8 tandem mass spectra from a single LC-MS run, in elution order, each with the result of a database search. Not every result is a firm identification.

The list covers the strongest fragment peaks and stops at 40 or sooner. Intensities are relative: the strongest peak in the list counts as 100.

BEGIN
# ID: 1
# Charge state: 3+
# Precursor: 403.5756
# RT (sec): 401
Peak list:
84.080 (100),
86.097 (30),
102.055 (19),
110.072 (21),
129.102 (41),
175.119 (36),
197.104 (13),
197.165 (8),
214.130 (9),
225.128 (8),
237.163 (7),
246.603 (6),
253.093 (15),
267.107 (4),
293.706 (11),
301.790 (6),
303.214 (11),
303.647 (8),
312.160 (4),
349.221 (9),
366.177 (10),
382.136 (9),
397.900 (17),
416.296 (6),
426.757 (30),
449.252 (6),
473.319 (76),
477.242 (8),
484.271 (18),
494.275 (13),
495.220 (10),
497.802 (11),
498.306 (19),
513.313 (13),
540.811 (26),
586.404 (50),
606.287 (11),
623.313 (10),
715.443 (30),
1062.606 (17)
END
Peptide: W[Dioxidation]LYKIRGIK
Chance of being right: 70%
Lower-ranked matches: other, probability 30%
Explained peaks: 84.08 [immonium K-17] | 86.10 [immonium L/I] | 129.10 [y1-18] | 237.16 [y4(2+)] | 293.71 [y5(2+)] | 303.65 [b4-17(2+)] | 312.16 [b4(2+)] | 397.90 [precursor-17(3+)] | 473.32 [y4] | 495.22 [b3] | 586.40 [y5] | 606.29 [b4-17] | 623.31 [b4] | 1062.61 [b8]

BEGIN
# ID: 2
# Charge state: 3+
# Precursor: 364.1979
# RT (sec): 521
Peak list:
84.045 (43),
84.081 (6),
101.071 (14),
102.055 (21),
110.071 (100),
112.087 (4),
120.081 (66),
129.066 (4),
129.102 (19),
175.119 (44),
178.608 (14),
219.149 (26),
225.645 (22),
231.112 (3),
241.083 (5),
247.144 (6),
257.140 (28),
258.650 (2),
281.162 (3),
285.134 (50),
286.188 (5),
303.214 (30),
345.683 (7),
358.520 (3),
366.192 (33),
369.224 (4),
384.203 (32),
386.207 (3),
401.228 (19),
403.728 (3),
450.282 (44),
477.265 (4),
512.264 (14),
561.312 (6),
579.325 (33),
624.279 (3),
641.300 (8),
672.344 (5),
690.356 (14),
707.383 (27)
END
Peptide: HFVQEFKR
Chance of being right: 99%
Lower-ranked matches: n/a
Error: -0.1 ppm
Matched intensity: 90%
Order not shown by the fragments: none
Explained peaks: 84.05 [immonium E-18] | 84.08 [immonium K-17] | 101.07 [immonium Q] | 102.06 [immonium E] | 110.07 [immonium H] | 112.09 [immonium R-17] | 120.08 [immonium F] | 175.12 [y1] | 219.15 [FV-28 internal] | 225.65 [y3(2+)] | 247.14 [FV internal] | 257.14 [a2] | 281.16 [y4-18(2+)] | 285.13 [b2] | 286.19 [y2-17] | 303.21 [y2] | 345.68 [y5-17(2+)] | 358.52 [precursor-17(3+)] | 366.19 [b3-18] | 384.20 [b3] | 403.73 [y6(2+)] | 450.28 [y3] | 477.27 [y7(2+)] | 512.26 [b4] | 561.31 [y4-18] | 579.33 [y4] | 624.28 [b5-17] | 641.30 [b5] | 690.36 [y5-17] | 707.38 [y5]

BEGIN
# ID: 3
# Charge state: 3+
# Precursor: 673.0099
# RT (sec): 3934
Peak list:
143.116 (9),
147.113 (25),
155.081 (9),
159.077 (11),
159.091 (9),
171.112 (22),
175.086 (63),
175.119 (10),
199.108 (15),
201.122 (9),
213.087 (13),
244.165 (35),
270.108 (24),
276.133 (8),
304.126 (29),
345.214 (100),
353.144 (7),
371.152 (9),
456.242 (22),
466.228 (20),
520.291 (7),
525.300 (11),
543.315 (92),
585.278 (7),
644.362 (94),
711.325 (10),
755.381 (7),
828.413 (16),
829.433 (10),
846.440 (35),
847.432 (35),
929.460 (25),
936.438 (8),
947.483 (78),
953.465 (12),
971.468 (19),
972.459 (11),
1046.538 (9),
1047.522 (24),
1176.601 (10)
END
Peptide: GPDTITSGLEVTW[Oxidation]TPTPTK
Chance of being right: 90%
Lower-ranked matches: n/a
Error: +1.3 ppm
Matched intensity: 68%
Order not shown by the fragments: G1-P2, I5-E10, P15-T16, P17-T18
Explained peaks: 143.12 [GL-28 internal] | 147.11 [y1] | 155.08 [b2] | 159.09 [immonium W] | 171.11 [GL internal] | 199.11 [TP internal] | 201.12 [VT internal] | 213.09 [PD internal] | 270.11 [b3] | 276.13 [TW[Oxidation]-28 internal] | 304.13 [TW[Oxidation] internal] | 345.21 [y3] | 353.14 [b4-18] | 371.15 [b4] | 466.23 [b5-18] | 525.30 [y5-18] | 543.32 [y5] | 644.36 [y6] | 711.33 [b8-18] | 846.44 [y7] | 947.48 [y8] | 953.47 [b10-18] | 971.47 [b10]

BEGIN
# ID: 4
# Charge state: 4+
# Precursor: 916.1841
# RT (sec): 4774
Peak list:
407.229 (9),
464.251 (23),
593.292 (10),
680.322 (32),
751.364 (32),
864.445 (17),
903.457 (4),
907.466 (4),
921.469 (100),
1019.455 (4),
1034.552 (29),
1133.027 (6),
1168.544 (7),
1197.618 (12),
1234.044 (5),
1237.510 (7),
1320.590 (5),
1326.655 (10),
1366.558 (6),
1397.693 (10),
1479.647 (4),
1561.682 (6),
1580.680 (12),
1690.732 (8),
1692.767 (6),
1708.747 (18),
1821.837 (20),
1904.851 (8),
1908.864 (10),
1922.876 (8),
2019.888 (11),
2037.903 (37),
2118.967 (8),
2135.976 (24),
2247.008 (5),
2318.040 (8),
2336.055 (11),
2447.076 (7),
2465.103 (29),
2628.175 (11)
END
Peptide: LHLDHC[Glutathione]NVELTQLTDVQAEYLGLASEGPYK
Chance of being right: 75%
Lower-ranked matches: other, probability 25%
Explained peaks: 407.23 [y3] | 464.25 [y4] | 593.29 [y5] | 680.32 [y6] | 751.36 [y7] | 864.45 [y8] | 903.46 [y9-18] | 921.47 [y9] | 1019.46 [b15(2+)] | 1034.55 [y10] | 1133.03 [b17(2+)] | 1168.54 [b18(2+)] | 1197.62 [y11] | 1237.51 [b8] | 1326.66 [y12] | 1366.56 [b9] | 1397.69 [y13] | 1479.65 [b10] | 1580.68 [b11] | 1690.73 [b12-18] | 1708.75 [b12] | 1821.84 [b13] | 1904.85 [b14-18] | 1922.88 [b14] | 2019.89 [b15-18] | 2037.90 [b15] | 2118.97 [b16-18] | 2247.01 [b17-18] | 2318.04 [b18-18] | 2336.06 [b18] | 2447.08 [b19-18] | 2465.10 [b19] | 2628.18 [b20]

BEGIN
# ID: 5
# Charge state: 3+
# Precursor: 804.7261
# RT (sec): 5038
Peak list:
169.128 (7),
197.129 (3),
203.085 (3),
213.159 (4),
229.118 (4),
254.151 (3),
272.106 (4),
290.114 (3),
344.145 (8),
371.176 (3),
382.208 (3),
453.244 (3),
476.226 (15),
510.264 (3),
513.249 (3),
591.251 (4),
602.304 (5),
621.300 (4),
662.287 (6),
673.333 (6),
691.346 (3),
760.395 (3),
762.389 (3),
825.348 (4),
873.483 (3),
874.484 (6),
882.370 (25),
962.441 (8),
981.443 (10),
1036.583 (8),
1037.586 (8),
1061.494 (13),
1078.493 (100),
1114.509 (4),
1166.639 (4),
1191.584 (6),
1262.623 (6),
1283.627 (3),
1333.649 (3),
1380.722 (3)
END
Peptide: MASVAAAAGYSVAALPVGYADFN[Ammonia-loss]GR
Chance of being right: 70%
Lower-ranked matches: other, probability 30%
Explained peaks: 197.13 [PV internal] | 203.09 [b2] | 254.15 [PVG internal] | 272.11 [b3-18] | 290.11 [b3] | 371.18 [b4-18] | 476.23 [y4] | 513.25 [b6-18] | 591.25 [y5] | 602.30 [b7] | 662.29 [y6] | 673.33 [b8] | 760.40 [y15(2+)] | 825.35 [y7] | 882.37 [y8] | 962.44 [b11-18] | 981.44 [y9] | 1061.49 [b12-18] | 1078.49 [y10] | 1191.58 [y11] | 1262.62 [y12] | 1333.65 [y13]

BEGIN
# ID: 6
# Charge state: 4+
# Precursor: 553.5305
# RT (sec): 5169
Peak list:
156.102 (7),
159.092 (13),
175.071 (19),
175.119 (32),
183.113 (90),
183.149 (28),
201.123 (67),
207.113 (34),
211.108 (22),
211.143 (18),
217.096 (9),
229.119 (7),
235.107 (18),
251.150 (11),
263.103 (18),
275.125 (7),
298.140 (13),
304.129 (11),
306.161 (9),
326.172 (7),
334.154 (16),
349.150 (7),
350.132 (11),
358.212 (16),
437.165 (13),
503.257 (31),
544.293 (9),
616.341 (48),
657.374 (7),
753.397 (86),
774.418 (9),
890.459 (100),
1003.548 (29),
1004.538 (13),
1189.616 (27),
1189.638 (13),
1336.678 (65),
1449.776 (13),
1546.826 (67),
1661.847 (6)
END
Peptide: EVSSFDPLFWLHHINVDR
Chance of being right: 99%
Lower-ranked matches: n/a
Error: +0.9 ppm
Matched intensity: 85%
Order not shown by the fragments: E1-V2, S3-F5, N15-D17
Explained peaks: 159.09 [immonium W] | 175.07 [SS internal] | 175.12 [y1] | 183.15 [PL-28 internal] | 201.12 [a2] | 207.11 [SF-28 internal] | 211.11 [b2-18] | 211.14 [PL internal] | 217.10 [SF-18 internal] | 229.12 [b2] | 235.11 [SF internal] | 251.15 [LH internal] | 263.10 [FD internal] | 275.13 [HH internal] | 298.14 [b3-18] | 306.16 [FW-28 internal] | 326.17 [DPL internal] | 334.15 [FW internal] | 350.13 [SFD internal] | 358.21 [PLF internal] | 437.17 [SSFD internal] | 503.26 [y4] | 544.29 [PLFW internal] | 616.34 [y5] | 657.37 [PLFWL internal] | 753.40 [y6] | 890.46 [y7] | 1003.55 [y8] | 1189.62 [y9] | 1336.68 [y10] | 1449.78 [y11] | 1546.83 [y12] | 1661.85 [y13]

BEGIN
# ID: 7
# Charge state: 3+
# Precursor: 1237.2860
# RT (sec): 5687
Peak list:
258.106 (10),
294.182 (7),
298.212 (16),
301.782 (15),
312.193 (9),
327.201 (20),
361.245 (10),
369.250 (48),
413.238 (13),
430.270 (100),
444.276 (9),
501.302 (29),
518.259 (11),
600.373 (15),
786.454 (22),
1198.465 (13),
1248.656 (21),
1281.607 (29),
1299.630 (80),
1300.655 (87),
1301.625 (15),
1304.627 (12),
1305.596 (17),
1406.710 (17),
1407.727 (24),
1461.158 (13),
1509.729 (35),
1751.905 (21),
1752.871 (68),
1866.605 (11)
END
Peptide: SGPIYSGAAGHTSLPITSSSSPTFGTDSFLWVAS[Dehydrated]LTK
Chance of being right: 35%
Lower-ranked matches: other, probability 65%
Explained peaks: 294.18 [PIT-18 internal] | 312.19 [PIT internal] | 361.25 [y3] | 413.24 [y4-17] | 430.27 [y4] | 501.30 [y5] | 518.26 [b5] | 600.37 [y6] | 786.45 [y7] | 1248.66 [y11] | 1281.61 [b14-18] | 1299.63 [b14] | 1406.71 [y13] | 1751.91 [y16]

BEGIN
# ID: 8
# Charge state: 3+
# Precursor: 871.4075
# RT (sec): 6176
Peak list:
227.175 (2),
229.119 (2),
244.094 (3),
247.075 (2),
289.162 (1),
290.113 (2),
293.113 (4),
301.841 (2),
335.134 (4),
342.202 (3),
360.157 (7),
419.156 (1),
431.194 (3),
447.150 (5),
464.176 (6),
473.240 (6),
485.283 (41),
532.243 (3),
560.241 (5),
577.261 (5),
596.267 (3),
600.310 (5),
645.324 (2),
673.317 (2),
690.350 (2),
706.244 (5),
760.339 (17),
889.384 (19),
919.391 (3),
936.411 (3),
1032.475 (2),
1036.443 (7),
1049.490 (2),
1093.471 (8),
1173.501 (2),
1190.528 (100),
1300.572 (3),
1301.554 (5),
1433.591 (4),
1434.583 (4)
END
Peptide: GNYEIIDM[Oxidation]LLDQPGFEC[Carbamidomethyl]DPVNR via the M+1 peak
Chance of being right: 90%
Lower-ranked matches: n/a
Matched intensity: 88%
Order not shown by the fragments: G1-Y3, D7-L10, D11-Q12, P19-V20, N21-R22
Explained peaks: 227.18 [II internal] | 229.12 [ID internal] | 244.09 [DQ internal] | 289.16 [y2] | 293.11 [YE internal] | 335.13 [b3] | 342.20 [IID internal] | 431.19 [PGFE internal] | 447.15 [b4-17] | 464.18 [b4] | 485.28 [y4] | 560.24 [b5-17] | 577.26 [b5] | 600.31 [y5] | 673.32 [b6-17] | 690.35 [b6] | 706.24 [PGFEC[Carbamidomethyl]D internal] | 760.34 [y6] | 889.38 [y7] | 1036.44 [y8] | 1093.47 [y9] | 1173.50 [y10-17] | 1190.53 [y10] | 1300.57 [y11-18] | 1301.55 [y11-17] | 1433.59 [y12] | 1434.58 [y12 isotope]

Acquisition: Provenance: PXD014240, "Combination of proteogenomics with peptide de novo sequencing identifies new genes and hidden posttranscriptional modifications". The sample was taken from Sordaria macrospora. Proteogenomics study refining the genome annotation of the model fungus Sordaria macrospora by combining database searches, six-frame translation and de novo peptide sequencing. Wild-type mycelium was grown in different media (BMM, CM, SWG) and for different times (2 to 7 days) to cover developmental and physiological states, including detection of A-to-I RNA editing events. Sample conditions: strain: R19027 (wild type); genotype: wild type; genome: PRJNA391581; material: mycelium; time: 7 days; medium: BMM liquid medium; method: trypsin digestion, pH 8. Protease for the digest: trypsin.